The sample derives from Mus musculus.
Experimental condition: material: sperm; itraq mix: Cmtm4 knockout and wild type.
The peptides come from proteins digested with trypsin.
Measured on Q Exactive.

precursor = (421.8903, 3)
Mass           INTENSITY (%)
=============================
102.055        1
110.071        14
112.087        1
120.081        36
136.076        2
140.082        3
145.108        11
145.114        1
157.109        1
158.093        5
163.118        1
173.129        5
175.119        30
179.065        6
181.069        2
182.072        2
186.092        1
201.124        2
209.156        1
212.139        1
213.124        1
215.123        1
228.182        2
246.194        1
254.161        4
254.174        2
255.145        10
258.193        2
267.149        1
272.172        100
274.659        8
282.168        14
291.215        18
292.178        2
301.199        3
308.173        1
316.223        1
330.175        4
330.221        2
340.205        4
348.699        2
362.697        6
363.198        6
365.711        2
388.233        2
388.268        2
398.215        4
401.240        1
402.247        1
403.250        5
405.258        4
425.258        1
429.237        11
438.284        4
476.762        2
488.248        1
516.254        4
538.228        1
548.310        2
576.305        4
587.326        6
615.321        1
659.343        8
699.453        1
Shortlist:
1. (itraq4)-HFFTVTDPR [99%]
Mods: an iTRAQ 4-plex tag on the N-terminus | Formula: C56[13C]3H86N15[15N]O15 | Mass error: -3.1 ppm | Intensity explained: 68% | Bonds covered: 6 of 8 | Order taken from the database: T4-V5, T6-D7
Fragment ions:
110.07,imm H
112.09,imm R-NH3
120.08,imm F
145.11,cleaved tag
157.11,y1-H2O
158.09,y1-NH3
173.13,internal-TV-CO
175.12,y1
201.12,internal-TV
215.12,b2^2+
254.16,y2-H2O
254.17,a1
255.15,y2-NH3
272.17,y2
282.17,b1
330.18,b4-H2O^2+
401.24,a2
429.24,b2
488.25,y4
548.31,a3
576.31,b3
659.34,b4-H2O